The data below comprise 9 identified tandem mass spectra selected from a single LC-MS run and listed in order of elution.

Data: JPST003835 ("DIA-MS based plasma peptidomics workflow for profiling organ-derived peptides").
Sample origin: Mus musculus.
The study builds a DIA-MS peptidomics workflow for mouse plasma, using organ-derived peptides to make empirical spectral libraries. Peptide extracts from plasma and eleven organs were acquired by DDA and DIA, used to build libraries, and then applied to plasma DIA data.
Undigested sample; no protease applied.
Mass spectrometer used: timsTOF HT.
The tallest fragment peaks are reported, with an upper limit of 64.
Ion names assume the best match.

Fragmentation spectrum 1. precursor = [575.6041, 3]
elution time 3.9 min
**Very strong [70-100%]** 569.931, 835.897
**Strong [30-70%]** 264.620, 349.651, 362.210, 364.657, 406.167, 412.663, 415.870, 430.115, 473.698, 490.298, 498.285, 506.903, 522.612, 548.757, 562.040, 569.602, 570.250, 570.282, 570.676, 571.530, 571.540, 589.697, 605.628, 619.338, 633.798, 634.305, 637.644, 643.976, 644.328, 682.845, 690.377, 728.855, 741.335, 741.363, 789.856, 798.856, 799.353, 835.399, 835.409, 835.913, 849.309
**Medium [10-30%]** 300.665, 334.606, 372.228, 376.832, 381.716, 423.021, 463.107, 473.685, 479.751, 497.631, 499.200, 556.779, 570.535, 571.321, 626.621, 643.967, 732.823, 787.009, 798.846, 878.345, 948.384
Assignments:
mz,ion
362.21,y4
490.30,y5 +K
619.34,y6 +E
690.38,y7 +A
633.80,y13 2+
741.34,y16 2+ +SGA
798.86,y17 2+ +D
732.82,y16-NH3 2+
789.86,y17-H2O 2+
264.62,b6-H2O 2+
473.69,b10-H2O 2+
569.60,precursor-H2O 3+
569.93,precursor-NH3 3+
634.31,y13 2+ isotope
799.35,y17 2+ isotope
Putative peptide: KDSGASTDDSAAEKKGGT
Assignment confidence: good, 90%
Precursor mass error: +2.6 ppm; Observed mass: 1723.790 Da

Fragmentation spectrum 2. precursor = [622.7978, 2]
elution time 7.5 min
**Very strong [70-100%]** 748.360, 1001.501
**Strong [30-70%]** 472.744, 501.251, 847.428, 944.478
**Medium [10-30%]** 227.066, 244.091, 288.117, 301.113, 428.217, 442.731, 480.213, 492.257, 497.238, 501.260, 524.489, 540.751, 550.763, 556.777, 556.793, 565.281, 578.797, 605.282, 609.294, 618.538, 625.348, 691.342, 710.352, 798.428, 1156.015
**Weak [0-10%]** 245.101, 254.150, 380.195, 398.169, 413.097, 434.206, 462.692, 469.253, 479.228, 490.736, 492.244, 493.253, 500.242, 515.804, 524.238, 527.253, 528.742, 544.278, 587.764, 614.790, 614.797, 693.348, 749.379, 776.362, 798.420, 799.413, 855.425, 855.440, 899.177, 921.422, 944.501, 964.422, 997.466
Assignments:
mz,ion
691.34,y7
748.36,y8 +G
847.43,y9 +V
944.48,y10 +P
472.74,y10 2+
1001.50,y11 +G
501.25,y11 2+
565.28,y12 2+ +Q
244.09,b2 +DQ
301.11,b3 +G
398.17,b4 +P
497.24,b5 +V
710.35,b7 +GR
997.47,b10 +TGE
492.24,y11-H2O 2+
556.78,y12-NH3 2+
227.07,b2-NH3
479.23,b5-H2O
480.21,b5-NH3
540.75,b11-H2O 2+
254.15,internal GPV
288.12,internal TGE
Putative peptide: DQGPVGRTGETGA
Assignment confidence: firm, 99%
Precursor mass error: +1.4 ppm; Observed mass: 1243.581 Da

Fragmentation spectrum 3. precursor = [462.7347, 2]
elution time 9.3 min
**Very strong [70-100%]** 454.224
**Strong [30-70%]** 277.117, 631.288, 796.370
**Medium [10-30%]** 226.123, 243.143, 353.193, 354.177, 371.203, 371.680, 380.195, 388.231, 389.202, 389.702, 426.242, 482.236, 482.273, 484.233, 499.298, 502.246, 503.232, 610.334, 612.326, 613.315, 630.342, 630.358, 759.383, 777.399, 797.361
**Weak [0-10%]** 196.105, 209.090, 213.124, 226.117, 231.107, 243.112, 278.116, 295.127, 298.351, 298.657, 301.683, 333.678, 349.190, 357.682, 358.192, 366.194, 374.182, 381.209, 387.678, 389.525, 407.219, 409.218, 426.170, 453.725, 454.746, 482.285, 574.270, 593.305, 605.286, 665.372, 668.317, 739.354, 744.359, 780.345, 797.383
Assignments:
mz,ion
295.13,y2 +EF
426.17,y3 +M
668.32,y5 +NK
739.35,y6 +A
796.37,y7 +G
371.20,b4
499.30,b5 +K
630.34,b6 +M
759.38,b7 +E
380.20,b7 2+
277.12,y2-H2O
353.19,b4-H2O
354.18,b4-NH3
482.27,b5-NH3
612.33,b6-H2O
613.32,b6-NH3
371.68,b7-NH3 2+
453.73,precursor-H2O 2+
454.22,precursor-NH3 2+
503.23,internal NKME
Putative peptide: KGANKMEF
Assignment confidence: firm, 99%
Precursor mass error: +1.5 ppm; Observed mass: 923.455 Da

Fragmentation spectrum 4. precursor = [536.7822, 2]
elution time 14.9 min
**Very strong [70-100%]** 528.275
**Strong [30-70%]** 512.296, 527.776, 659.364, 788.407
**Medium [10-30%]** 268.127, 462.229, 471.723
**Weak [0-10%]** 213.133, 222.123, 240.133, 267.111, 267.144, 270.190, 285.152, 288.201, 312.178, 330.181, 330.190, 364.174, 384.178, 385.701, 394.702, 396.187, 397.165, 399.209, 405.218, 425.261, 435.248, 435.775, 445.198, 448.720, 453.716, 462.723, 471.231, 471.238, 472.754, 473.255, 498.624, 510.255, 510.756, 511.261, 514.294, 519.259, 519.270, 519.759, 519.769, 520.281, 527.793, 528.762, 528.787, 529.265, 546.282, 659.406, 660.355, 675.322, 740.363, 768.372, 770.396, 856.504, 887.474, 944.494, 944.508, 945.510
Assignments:
mz,ion
288.20,y2 +RL
425.26,y3 +H
512.30,y4 +S
659.36,y5 +F
330.18,y5 2+
788.41,y6 +E
394.70,y6 2+
887.47,y7 +V
944.49,y8 +G
472.75,y8 2+
285.15,b3 +QGV
471.23,b8 2+
270.19,y2-H2O
770.40,y6-H2O
385.70,y6-H2O 2+
267.14,b3-H2O
268.13,b3-NH3
396.19,b4-H2O
397.17,b4-NH3
384.18,b7-H2O 2+
462.23,b8-H2O 2+
462.72,b8-NH3 2+
527.78,precursor-H2O 2+
528.28,precursor-NH3 2+
Putative peptide: QGVEFSHRL
Assignment confidence: firm, 99%
Precursor mass error: +3.5 ppm; Observed mass: 1071.550 Da

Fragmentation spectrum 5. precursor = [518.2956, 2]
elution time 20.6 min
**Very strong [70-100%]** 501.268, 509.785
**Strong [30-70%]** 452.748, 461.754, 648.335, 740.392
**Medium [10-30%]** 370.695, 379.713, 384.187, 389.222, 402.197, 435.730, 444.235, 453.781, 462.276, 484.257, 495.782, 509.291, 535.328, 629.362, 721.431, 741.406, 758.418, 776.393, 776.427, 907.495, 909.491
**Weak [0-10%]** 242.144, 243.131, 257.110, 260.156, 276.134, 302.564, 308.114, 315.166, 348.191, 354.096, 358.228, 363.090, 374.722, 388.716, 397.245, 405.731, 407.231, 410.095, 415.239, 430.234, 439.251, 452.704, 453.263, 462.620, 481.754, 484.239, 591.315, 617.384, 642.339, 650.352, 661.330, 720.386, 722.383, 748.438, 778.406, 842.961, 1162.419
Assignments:
mz,ion
260.16,y2 +QL
407.23,y3 +F
535.33,y4 +K
721.43,y6 +SV
907.50,y8 +GE
315.17,b3 +KGE
402.20,b4 +S
501.27,b5 +V
629.36,b6 +K
776.43,b7 +F
388.72,b7 2+
452.75,b8 2+ +Q
243.13,y2-NH3
384.19,b4-H2O
484.24,b5-NH3
758.42,b7-H2O
379.71,b7-H2O 2+
444.24,b8-NH3 2+
748.44,a7
509.29,precursor-H2O 2+
509.79,precursor-NH3 2+
276.13,internal FQ
Putative peptide: KGESVKFQL
Assignment confidence: firm, 99%
Precursor mass error: +0.6 ppm; Observed mass: 1034.577 Da

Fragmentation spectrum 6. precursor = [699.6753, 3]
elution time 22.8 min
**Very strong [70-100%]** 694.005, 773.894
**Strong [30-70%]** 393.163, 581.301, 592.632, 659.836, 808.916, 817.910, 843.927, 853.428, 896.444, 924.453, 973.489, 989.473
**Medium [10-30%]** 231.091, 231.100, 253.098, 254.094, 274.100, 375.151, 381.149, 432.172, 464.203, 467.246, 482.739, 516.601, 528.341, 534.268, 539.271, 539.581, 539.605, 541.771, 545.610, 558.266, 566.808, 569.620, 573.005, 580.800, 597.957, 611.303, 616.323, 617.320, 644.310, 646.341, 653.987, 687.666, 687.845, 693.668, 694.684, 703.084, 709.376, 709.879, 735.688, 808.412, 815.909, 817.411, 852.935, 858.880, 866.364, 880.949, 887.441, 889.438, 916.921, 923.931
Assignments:
mz,ion
393.16,y4
464.20,y5 +A
866.36,y9
653.99,y19 3+
482.74,b8 2+
580.80,b10 2+ +PV
616.32,b11 2+ +A
659.84,b12 2+ +S
709.38,b13 2+ +V
773.89,b14 2+ +E
817.41,b15 2+ +S
852.94,b16 2+ +A
896.44,b17 2+ +S
989.47,b19 2+ +GE
231.10,y2-H2O
375.15,y4-H2O
808.41,b15-H2O 2+
843.93,b16-H2O 2+
887.44,b17-H2O 2+
693.67,precursor-H2O 3+
694.01,precursor-NH3 3+
709.88,b13 2+ isotope
Putative peptide: HDLRHAFSPVASVESASGET
Assignment confidence: firm, 99%
Precursor mass error: +5.6 ppm; Observed mass: 2096.004 Da

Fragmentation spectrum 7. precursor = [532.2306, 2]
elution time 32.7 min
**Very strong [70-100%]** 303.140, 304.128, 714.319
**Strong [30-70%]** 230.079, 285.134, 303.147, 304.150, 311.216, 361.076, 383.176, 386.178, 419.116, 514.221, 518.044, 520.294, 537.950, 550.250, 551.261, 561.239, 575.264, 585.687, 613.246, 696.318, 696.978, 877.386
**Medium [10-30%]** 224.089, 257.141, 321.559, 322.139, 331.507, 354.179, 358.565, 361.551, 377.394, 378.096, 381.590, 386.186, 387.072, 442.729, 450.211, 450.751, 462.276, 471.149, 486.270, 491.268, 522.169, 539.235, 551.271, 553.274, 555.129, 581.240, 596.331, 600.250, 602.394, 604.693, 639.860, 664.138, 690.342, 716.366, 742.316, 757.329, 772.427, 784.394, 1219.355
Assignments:
mz,ion
303.15,y2 +HF
450.21,y3 +F
551.26,y4 +T
714.32,y5 +Y
877.39,y6 +Y
285.13,y2-H2O
696.32,y5-H2O
322.14,a3
Putative peptide: EGYYTFHF
Assignment confidence: good, 90%
Precursor mass error: +1.8 ppm; Observed mass: 1062.447 Da

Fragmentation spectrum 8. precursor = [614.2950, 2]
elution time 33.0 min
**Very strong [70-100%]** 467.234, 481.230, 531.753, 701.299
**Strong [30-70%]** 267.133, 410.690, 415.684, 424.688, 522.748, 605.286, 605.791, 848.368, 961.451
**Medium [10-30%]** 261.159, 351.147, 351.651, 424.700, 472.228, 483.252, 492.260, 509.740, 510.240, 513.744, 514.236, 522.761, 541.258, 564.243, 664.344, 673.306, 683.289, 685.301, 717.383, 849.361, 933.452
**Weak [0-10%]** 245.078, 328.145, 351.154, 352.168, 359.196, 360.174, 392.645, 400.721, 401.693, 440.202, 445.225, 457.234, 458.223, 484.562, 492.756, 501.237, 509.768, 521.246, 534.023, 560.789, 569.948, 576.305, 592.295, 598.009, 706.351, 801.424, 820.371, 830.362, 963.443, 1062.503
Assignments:
mz,ion
267.13,y2 +TF
664.34,y5 +HFL
492.26,y7 2+ +YR
245.08,b2 +ED
564.24,b4 +YR
701.30,b5 +H
351.15,b5 2+
848.37,b6 +F
424.69,b6 2+
961.45,b7 +L
481.23,b7 2+
1062.50,b8 +T
531.75,b8 2+
483.25,y7-H2O 2+
541.26,y8-NH3 2+
683.29,b5-H2O
830.36,b6-H2O
415.68,b6-H2O 2+
472.23,b7-H2O 2+
522.75,b8-H2O 2+
673.31,a5
820.37,a6
933.45,a7
605.29,precursor-H2O 2+
261.16,internal FL
605.79,precursor-H2O 2+ isotope
Putative peptide: EDYRHFLTF
Assignment confidence: firm, 99%
Precursor mass error: +2.8 ppm; Observed mass: 1226.575 Da

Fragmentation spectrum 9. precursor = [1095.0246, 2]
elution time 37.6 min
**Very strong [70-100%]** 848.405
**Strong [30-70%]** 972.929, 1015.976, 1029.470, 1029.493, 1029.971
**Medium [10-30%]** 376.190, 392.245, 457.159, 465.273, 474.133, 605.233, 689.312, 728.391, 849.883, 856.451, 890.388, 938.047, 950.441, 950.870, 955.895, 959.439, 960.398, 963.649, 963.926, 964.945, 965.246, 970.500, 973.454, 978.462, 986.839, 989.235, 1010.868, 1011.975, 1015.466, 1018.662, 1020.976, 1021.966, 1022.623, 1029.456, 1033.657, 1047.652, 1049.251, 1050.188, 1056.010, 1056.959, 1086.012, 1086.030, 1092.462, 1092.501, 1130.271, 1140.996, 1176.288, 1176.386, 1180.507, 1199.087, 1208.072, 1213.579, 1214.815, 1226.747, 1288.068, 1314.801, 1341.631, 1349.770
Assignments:
mz,ion
848.41,y7
728.39,b6
856.45,b7 +Q
970.50,b8 +N
1213.58,b10 +QD
1341.63,b11 +Q
972.93,b16 2+
1029.47,b17 2+ +I
959.44,y8-NH3
890.39,b15-H2O 2+
963.93,b16-H2O 2+
1086.01,precursor-H2O 2+
457.16,internal PEDD
1029.97,b17 2+ isotope
Putative peptide: DRILTEQNQDQPEDDFII
Assignment confidence: good, 90%
Precursor mass error: +2.8 ppm; Observed mass: 2188.035 Da